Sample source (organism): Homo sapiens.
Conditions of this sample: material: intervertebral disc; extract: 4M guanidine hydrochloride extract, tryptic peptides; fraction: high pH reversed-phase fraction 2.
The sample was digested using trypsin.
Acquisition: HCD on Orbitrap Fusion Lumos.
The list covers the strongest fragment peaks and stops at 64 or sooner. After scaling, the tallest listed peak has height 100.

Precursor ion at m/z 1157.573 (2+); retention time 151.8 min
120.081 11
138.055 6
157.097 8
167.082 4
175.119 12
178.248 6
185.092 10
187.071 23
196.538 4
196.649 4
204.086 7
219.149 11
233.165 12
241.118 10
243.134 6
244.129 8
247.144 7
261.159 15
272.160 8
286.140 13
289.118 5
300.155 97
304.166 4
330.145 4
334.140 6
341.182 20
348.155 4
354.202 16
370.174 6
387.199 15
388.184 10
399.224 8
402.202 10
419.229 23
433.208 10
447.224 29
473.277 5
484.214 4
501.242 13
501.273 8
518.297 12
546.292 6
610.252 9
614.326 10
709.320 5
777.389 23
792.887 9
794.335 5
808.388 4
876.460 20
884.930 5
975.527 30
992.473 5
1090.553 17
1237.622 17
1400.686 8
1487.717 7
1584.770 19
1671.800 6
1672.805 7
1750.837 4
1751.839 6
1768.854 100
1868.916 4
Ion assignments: 175.12 (y1 +R) | 387.20 (y3 +PD) | 501.24 (y4 +N) | 614.33 (y5 +L) | 777.39 (y6 +Y) | 876.46 (y7 +V) | 975.53 (y8 +V) | 1090.55 (y9 +D) | 1237.62 (y10 +F) | 1400.69 (y11 +Y) | 1487.72 (y12 +S) | 1584.77 (y13 +P) | 792.89 (y13++) | 1671.80 (y14 +S) | 1768.85 (y15 +P) | 884.93 (y15++) | 187.07 (b2 +GE) | 300.16 (b3 +L) | 447.22 (b4 +F) | 546.29 (b5 +V) | 370.17 (y3-NH3) | 484.21 (y4-NH3) | 1750.84 (y15-H2O) | 1751.84 (y15-NH3) | 272.16 (a3) | 419.23 (a4) | 518.30 (a5) | 157.10 (internal PS-CO) | 167.08 (internal PS-H2O) | 185.09 (internal PS) | 219.15 (internal FV-CO) | 233.17 (internal LF-CO) | 243.13 (internal EL) | 247.14 (internal FV) | 261.16 (internal LF) | 330.15 (internal PSY-H2O) | 348.16 (internal PSY) | 610.25 (internal PSYFD) | 709.32 (internal PSYFDV) | 120.08 (imm. F) | 1672.81 (y14 isotope)
Suggested sequence: GELFVPSPSYFDVVYLNPDR, very strong, 99%
Modified residues: none
Chemical formula: C109H156N24O32
Monoisotopic mass: 2313.1317 Da
Explained intensity: 78%
Source protein: Platelet-derived growth factor receptor-like protein (PDGFRL, Q15198)
Residues: 171-190
Observed mass: 2313.131 Da
Residues the ladder does not order: G1-E2, P18-D19